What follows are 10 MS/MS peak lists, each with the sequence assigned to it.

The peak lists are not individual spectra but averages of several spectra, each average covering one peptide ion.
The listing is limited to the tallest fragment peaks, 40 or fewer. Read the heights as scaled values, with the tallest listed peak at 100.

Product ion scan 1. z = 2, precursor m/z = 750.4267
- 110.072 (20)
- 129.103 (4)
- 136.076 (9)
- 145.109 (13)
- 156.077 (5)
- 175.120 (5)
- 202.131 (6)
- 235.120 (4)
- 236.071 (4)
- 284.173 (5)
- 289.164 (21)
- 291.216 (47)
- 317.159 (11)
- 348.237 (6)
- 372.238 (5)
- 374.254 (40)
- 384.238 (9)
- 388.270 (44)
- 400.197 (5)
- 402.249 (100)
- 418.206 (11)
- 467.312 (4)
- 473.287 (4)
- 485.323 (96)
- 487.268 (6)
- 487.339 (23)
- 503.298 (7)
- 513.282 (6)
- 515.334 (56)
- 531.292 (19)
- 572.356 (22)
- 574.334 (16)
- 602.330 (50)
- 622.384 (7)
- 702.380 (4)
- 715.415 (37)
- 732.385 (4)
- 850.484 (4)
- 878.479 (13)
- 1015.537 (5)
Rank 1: (itraq4)-GDTLALYHPPK(itraq4), probability 99%
Labelled peaks:
imm H 110.072
imm Y 136.076
tag ion 145.109
b1 202.131
int HP 235.120
a2 289.164
y1 291.216
b2 317.159
y2 388.270
b3-H2O 400.197
b3 418.206
y3-H2O 467.312
y3 485.323
a4 503.298
b4-H2O 513.282
b4 531.292
a5 574.334
b5 602.330
y4 622.384
b6 715.415
a7 850.484
b7 878.479
b8 1015.537

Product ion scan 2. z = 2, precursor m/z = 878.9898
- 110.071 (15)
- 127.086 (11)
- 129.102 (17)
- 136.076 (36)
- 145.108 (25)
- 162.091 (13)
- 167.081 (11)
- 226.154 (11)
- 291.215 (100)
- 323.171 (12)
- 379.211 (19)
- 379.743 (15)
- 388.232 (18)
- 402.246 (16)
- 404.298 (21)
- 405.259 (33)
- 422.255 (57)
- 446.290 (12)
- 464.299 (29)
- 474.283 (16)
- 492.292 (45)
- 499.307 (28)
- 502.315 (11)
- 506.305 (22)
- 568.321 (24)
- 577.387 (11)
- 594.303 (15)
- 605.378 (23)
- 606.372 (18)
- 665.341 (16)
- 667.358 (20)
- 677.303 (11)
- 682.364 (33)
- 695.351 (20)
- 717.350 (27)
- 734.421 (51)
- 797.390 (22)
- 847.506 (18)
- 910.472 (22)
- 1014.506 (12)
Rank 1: (itraq4)-FSLLEIIDNYNK(itraq4), probability 99%
Labelled peaks:
imm Y 136.076
tag ion 145.108
y1 291.215
b2 379.211
y2-NH3 388.232
y2 405.259
a3 464.299
b3-H2O 474.283
b3 492.292
y3 568.321
a4 577.387
b4 605.378
b4 M+1 606.372
y4-NH3 665.341
y4 682.364
b5 734.421
y5 797.390
b6 847.506
y6 910.472

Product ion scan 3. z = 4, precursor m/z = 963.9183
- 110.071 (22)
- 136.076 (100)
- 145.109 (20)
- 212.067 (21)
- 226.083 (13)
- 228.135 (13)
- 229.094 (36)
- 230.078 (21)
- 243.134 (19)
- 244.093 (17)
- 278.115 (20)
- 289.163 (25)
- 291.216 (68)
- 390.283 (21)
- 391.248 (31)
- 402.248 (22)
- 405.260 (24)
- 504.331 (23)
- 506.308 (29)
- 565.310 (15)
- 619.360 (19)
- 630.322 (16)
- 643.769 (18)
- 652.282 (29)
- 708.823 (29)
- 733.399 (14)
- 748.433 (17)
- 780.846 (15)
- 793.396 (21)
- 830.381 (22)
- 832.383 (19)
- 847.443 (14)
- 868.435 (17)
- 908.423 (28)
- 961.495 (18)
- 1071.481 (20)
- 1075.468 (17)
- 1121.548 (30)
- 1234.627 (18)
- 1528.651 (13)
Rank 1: (itraq4)-FVIDNNNYDTTTNYNNNYNDNNYDNNYINR, probability 90%
Labelled peaks:
imm Y 136.076
tag ion 145.109
y2 289.163
b2 391.248
y3 402.248
b3 504.331
y4 565.310
b4 619.360
b5 733.399
y6 793.396
b6 847.443
y7 908.423
b7 961.495
y8 1071.481
y12 1528.651

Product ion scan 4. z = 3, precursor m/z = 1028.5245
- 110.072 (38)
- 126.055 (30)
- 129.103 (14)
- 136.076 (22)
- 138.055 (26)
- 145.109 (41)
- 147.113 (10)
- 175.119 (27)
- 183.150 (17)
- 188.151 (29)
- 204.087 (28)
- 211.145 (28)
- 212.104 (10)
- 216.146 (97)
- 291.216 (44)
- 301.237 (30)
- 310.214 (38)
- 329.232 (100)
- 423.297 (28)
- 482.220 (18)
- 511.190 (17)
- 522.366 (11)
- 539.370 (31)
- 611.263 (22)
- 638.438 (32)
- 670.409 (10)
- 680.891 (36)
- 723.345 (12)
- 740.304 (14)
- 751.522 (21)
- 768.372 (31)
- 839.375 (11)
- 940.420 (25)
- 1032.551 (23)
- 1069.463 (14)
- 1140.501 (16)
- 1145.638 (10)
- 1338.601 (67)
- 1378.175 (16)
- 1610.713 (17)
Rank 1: (itraq4)-AIPLVLVSGNHDIGNTPTAETVEEFC(cam)R, probability 99%
Labelled peaks:
imm H 110.072
tag ion 145.109
y1 175.119
int IP-CO 183.150
a1 188.151
int IP 211.145
b1 216.146
a2 301.237
int PLV 310.214
b2 329.232
int IPLV 423.297
y3 482.220
int PLVLV 522.366
b4 539.370
y4 611.263
b5 638.438
b12(2+) 680.891
y5 740.304
b6 751.522
y6 839.375
y7 940.420
y8 1069.463
y9 1140.501
y11 1338.601
y25(2+) 1378.175
y14 1610.713

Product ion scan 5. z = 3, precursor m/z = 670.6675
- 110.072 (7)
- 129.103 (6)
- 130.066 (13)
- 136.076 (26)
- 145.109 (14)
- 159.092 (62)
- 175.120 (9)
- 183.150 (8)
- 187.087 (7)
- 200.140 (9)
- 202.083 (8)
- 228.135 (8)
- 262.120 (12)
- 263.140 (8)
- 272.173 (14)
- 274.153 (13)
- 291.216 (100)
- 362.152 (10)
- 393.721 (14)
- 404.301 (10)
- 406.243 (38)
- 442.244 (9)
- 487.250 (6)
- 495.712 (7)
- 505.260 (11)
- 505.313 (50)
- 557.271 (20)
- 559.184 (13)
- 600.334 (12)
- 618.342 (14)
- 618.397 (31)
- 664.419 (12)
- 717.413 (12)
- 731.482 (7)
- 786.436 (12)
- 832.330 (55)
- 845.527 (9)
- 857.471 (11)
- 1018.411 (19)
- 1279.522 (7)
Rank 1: (itraq4)-EPADC(cam)DWFNLLVDK(itraq4), probability 99%
Labelled peaks:
tag ion 145.109
imm W 159.092
int NL-CO 200.140
int NL 228.135
int FN 262.120
b1 274.153
y1 291.216
y2 406.243
b3 442.244
y3 505.313
b4 557.271
int PADC(cam)D 559.184
y4 618.397
y5 731.482
b6 832.330
y6 845.527
b7 1018.411
b9 1279.522

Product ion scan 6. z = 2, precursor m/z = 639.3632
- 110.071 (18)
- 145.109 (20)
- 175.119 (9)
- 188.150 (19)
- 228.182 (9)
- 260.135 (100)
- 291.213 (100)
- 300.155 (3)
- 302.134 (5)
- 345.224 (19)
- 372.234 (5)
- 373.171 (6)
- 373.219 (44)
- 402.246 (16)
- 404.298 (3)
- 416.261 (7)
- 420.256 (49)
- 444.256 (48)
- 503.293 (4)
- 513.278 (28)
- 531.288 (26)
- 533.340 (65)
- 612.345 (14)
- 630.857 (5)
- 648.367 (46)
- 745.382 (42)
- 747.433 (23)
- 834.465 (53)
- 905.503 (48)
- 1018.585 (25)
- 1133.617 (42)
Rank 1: (itraq4)-DIASVDIEK(itraq4), probability 99%
Labelled peaks:
tag ion 145.109
b1 260.135
y1 291.213
int SVD 302.134
a2 345.224
int ASVD 373.171
b2 373.219
y2-H2O 402.246
a3 416.261
y2 420.256
b3 444.256
a4 503.293
b4-H2O 513.278
b4 531.288
y3 533.340
b5-H2O 612.345
y4 648.367
b6 745.382
y5 747.433
y6 834.465
y7 905.503
y8 1018.585

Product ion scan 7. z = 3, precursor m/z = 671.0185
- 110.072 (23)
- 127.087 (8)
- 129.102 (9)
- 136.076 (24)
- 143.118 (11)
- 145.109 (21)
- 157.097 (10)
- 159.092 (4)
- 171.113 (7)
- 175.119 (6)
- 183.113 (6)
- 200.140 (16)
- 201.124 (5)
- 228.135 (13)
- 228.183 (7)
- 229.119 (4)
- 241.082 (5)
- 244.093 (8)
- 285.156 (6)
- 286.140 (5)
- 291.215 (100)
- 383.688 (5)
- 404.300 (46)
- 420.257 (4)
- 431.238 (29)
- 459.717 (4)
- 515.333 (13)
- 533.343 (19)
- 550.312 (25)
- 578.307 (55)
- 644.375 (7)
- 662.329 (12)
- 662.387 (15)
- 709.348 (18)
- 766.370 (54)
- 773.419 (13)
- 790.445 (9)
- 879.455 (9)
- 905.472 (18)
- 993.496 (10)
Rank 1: (itraq4)-ATNFMGINIDQEELK(itraq4), probability 99%
Labelled peaks:
int GI-CO 143.118
tag ion 145.109
int GI 171.113
int IN-CO 200.140
int ID-CO 201.124
int IN 228.135
int ID 229.119
int DQ 244.093
int GIN 285.156
y1 291.215
y2 404.300
b3 431.238
y3-H2O 515.333
y3 533.343
a4 550.312
b4 578.307
y4-H2O 644.375
y4 662.387
b5 709.348
b6 766.370
y5-NH3 773.419
y5 790.445
b7 879.455
y6 905.472
b8 993.496

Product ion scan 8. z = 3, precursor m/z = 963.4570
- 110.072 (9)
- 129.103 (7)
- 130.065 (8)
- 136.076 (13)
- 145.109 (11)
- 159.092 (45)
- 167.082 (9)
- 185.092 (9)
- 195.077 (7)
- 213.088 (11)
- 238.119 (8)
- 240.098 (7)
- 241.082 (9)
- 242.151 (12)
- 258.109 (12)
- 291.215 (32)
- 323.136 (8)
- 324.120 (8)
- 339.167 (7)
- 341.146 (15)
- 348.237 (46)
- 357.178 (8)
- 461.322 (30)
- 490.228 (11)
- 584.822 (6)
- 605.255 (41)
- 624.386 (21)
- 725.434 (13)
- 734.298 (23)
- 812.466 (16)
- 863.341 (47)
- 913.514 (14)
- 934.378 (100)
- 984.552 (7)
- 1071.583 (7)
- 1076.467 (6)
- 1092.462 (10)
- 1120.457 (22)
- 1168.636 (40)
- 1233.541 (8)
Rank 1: (itraq4)-DTEDEEAWIQETEPSATSTYLGK(itraq4), probability 99%
Labelled peaks:
imm Y 136.076
tag ion 145.109
imm W 159.092
int PS-H2O 167.082
int PS 185.092
int QE-H2O 240.098
int IQ 242.151
int QE 258.109
y1 291.215
y2 348.237
int PSAT 357.178
y3 461.322
b3 490.228
y10(2+) 584.822
b4 605.255
y4 624.386
y5 725.434
b5 734.298
y6 812.466
b6 863.341
y7 913.514
b7 934.378
y8 984.552
y9 1071.583
a8 1092.462
b8 1120.457
y10 1168.636
b9 1233.541

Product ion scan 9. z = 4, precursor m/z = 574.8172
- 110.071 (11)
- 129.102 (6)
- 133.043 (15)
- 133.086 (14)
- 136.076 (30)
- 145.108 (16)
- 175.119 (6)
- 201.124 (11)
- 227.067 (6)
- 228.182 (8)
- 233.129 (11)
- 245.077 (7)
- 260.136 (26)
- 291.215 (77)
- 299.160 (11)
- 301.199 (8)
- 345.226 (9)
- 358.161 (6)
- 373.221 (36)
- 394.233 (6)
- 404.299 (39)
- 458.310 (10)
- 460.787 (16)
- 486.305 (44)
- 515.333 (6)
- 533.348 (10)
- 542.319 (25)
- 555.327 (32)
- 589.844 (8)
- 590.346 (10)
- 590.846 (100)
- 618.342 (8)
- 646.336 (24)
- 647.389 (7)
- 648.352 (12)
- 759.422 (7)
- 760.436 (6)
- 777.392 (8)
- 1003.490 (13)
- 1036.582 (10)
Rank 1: (itraq4)-DILC(cam)LEDIPYK(itraq4)DEIK(itraq4), probability 99%
Labelled peaks:
imm C(cam) 133.043
imm Y 136.076
tag ion 145.108
int ED-H2O 227.067
int ED 245.077
b1 260.136
y1 291.215
a2 345.226
int LED 358.161
b2 373.221
y7(3+) 394.233
y2 404.299
a3 458.310
y5(2+) 460.787
b3 486.305
y3-H2O 515.333
y3 533.348
y6(2+) 542.319
y7(2+) 590.846
a4 618.342
b4 646.336
y8(2+) 647.389
int PYK(itraq4)D 648.352
b5 759.422
b5 M+1 760.436
int PYK(itraq4)DE 777.392
b7 1003.490

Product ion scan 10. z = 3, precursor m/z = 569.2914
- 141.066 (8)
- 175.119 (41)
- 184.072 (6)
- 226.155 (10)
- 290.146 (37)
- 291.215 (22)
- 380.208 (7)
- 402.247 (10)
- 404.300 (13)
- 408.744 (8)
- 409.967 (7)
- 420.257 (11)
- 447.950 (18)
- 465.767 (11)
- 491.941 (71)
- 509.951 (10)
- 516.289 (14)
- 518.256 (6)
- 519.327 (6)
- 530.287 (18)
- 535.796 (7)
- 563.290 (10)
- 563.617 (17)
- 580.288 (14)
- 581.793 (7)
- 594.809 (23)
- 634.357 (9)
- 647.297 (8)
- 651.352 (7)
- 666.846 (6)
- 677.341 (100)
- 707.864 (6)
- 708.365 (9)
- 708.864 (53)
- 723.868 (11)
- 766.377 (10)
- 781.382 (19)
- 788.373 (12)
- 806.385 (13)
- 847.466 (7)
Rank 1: (itraq4)-DNGLK(itraq4)NEELDDR, probability 99%
Labelled peaks:
y1 175.119
y2 290.146
b5(2+) 408.744
b6(2+) 465.767
int K(itraq4)NE 516.289
y4 518.256
b7(2+) 530.287
parent-H2O(3+) 563.290
parent-NH3(3+) 563.617
y8(2+) 581.793
b8(2+) 594.809
y5 647.297
b9(2+) 651.352
y10(2+) 666.846
b10(2+) 708.864
y11(2+) 723.868
b11(2+) 766.377

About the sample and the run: The sample is from Plasmodium falciparum. The technique used to fragment the peptides was HCD.